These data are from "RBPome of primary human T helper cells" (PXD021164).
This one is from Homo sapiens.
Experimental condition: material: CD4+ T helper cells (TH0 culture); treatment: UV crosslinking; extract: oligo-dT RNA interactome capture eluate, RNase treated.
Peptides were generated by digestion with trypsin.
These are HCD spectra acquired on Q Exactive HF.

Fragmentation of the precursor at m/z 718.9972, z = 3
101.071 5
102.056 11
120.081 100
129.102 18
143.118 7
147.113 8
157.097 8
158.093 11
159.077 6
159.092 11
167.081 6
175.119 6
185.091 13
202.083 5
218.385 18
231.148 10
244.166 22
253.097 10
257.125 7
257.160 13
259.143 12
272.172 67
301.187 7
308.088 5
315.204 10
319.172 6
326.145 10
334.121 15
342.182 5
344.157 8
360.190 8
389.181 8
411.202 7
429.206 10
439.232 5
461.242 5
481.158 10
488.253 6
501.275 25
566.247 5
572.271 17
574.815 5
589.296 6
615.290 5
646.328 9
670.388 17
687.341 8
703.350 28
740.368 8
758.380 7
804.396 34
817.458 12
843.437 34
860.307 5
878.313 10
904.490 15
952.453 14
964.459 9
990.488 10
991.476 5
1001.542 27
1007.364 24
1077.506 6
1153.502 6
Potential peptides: {"[Carbamidomethyl]-APDM[Oxidation]SSSEEFPSFGAQVAPK": "unlikely, 15%", "APDM[Oxidation]SSSE[Carbamidomethyl]EFPSFGAQVAPK": "unlikely, 10%", "APD[Carbamidomethyl]M[Oxidation]SSSEEFPSFGAQVAPK": "unlikely, 10%", "none of these": "likely, 65%"}
Same sequence; the site is what is uncertain.
Observed mass: 2153.970 Da
Ions assigned for the first candidate:
m/z 101.071: a1
m/z 102.056: imm E
m/z 120.081: imm F
m/z 129.102: y1-H2O
m/z 147.113: y1
m/z 244.166: y2
m/z 257.125: int GAQ
m/z 315.204: y3
m/z 389.181: int PSFG
m/z 501.275: y10²⁺
m/z 574.815: y11²⁺
m/z 670.388: y7
m/z 817.458: y8
m/z 860.307: b8-H2O
m/z 878.313: b8
m/z 904.490: y9
m/z 1001.542: y10
m/z 1007.364: b9